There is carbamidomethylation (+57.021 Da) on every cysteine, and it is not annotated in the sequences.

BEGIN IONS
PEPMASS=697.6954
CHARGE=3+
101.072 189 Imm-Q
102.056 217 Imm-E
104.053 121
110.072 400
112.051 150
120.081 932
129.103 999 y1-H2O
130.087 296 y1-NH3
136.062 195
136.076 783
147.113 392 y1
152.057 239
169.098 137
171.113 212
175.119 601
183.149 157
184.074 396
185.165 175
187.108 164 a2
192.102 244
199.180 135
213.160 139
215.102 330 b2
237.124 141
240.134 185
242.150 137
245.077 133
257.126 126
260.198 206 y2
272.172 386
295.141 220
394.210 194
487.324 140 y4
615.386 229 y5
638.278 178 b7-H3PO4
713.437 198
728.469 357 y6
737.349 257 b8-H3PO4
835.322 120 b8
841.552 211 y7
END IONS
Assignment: VDEPGS[+79.9663]AVIGSSALLQQVLK - fair, 70%; alternatively VDEPGSAVIGS[+79.9663]SALLQQVLK - speculative, 10%; alternatively VDEPGSAVIGSS[+79.9663]ALLQQVLK - speculative, 10%
Protein match: Inner kinetochore subunit AME1 domain-containing protein (NCU03212, Q7SGV7)

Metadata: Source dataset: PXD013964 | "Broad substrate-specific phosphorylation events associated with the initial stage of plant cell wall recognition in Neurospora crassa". Origin (species): Neurospora crassa. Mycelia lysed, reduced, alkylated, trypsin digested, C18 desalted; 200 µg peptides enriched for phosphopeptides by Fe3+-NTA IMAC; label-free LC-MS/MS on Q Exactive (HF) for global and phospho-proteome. Conditions of this sample: strain: FGSC 2489; genotype: wild type; medium: Vogel's salts, pre-grown on 2% sucrose; treatment: D-xylose; dose: 2 mM; time: 2 minute; extract: IMAC phosphopeptide enrichment. For digestion, trypsin was used.